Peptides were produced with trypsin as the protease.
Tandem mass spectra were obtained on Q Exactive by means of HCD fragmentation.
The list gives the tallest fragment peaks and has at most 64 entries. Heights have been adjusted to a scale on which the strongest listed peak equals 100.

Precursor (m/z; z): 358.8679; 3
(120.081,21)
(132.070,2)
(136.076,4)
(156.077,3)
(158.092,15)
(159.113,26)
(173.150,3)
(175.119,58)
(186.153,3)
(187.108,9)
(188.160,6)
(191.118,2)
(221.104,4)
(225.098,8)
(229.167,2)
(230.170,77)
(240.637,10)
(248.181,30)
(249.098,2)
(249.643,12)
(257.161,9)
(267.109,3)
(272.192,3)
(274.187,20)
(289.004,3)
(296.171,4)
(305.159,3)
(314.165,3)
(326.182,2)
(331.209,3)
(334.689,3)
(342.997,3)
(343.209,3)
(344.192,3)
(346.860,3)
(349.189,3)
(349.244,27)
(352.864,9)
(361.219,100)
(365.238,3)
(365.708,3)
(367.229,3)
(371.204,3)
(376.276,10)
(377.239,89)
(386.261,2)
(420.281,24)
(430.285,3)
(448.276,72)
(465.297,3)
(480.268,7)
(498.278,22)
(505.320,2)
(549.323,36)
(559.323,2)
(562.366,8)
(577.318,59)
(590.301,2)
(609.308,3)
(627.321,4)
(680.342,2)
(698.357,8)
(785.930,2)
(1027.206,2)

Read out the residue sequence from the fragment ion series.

Precursor neutral mass is 1073.582 Da (m/z 358.8679, charge state 3+).

y series, read from the C-terminus, starting from water plus a proton (19.018):
y1 175.119: +156.101 = R
y2 274.187: +99.068 = V
y3 361.219: +87.032 = S
y4 498.278: +137.059 = H
y5 627.321: +129.043 = E
y6 698.357: +71.036 = A
The whole peptide (MH+) lies 376.23 above the last y ion, matching F with the terminal +229.16

b ions, from the N-terminus, starting at a proton (1.007):
b1 377.239: +376.232 = F with the terminal +229.16
b2 448.276: +71.037 = A
b3 577.318: +129.042 = E

The peptide [+229.1629]-FAEHSVR is the match, with a theoretical mass of 1073.582 Da.

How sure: 0.99
Annotation:
120.081	immonium F
158.092	y1-NH3
159.113	SV-CO internal
175.119	y1
187.108	SV internal
225.098	HS internal
230.170	whole tag
240.637	y4-H2O²⁺
249.098	EH-H2O internal
249.643	y4²⁺
257.161	y2-NH3
267.109	EH internal
274.187	y2
305.159	y5-H2O²⁺
314.165	y5²⁺
343.209	y3-H2O
344.192	y3-NH3
349.244	a1
352.864	precursor-H2O³⁺
361.219	y3
377.239	b1
420.281	a2
448.276	b2
480.268	y4-H2O
498.278	y4
549.323	a3
577.318	b3
609.308	y5-H2O
627.321	y5
680.342	y6-H2O
698.357	y6